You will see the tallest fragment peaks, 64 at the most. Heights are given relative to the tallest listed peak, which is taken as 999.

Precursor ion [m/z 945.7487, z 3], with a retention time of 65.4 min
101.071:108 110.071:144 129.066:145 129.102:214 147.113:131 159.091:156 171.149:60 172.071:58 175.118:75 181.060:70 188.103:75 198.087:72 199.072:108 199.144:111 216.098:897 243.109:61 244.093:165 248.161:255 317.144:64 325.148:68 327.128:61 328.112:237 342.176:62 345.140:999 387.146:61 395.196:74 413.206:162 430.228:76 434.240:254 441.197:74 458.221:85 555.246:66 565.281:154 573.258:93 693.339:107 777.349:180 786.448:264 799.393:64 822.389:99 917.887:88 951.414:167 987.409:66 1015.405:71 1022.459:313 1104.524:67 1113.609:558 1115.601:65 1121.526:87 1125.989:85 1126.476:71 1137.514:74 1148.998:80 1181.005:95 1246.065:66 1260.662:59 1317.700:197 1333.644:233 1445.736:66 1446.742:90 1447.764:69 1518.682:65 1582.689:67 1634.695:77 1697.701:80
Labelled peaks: 101.071 = Q immonium; 110.071 = H immonium; 129.102 = y1-H2O; 147.113 = y1; 159.091 = W immonium; 188.103 = a2; 198.087 = b2-H2O; 199.072 = b2-NH3; 216.098 = b2; 243.109 = internal-QN; 244.093 = internal-NE; 248.161 = y2; 317.144 = a3; 327.128 = b3-H2O; 328.112 = b3-NH3; 342.176 = internal-QNV; 345.140 = b3; 430.228 = a4; 434.240 = y3; 441.197 = b4-NH3; 458.221 = b4; 565.281 = y4; 693.339 = y5; 799.393 = b7; 822.389 = y6; 917.887 = y15++; 951.414 = y7; 1022.459 = y8; 1121.526 = y9; 1181.005 = y20-NH3++; 1246.065 = y21++; 1518.682 = y13-CH4SO; 1582.689 = y13; 1697.701 = y14
Proposed peptide: TNEIQNVAMHDGEM(ox)QVAEEQMWTK
Conf.: 99%
Molecular formula: C117H183N33O43S3
Stretches of unproven order: T1-N2, Q5-V7, A8-M9, G12-Q15

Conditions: Sample conditions: organism: Blastocrithidia nonstop; strain: p57; material: cells; extract: tryptic peptides (FASP). Enzyme used for proteolysis: trypsin. The measurements used LTQ Orbitrap Elite as the mass spectrometer and HCD for fragmentation.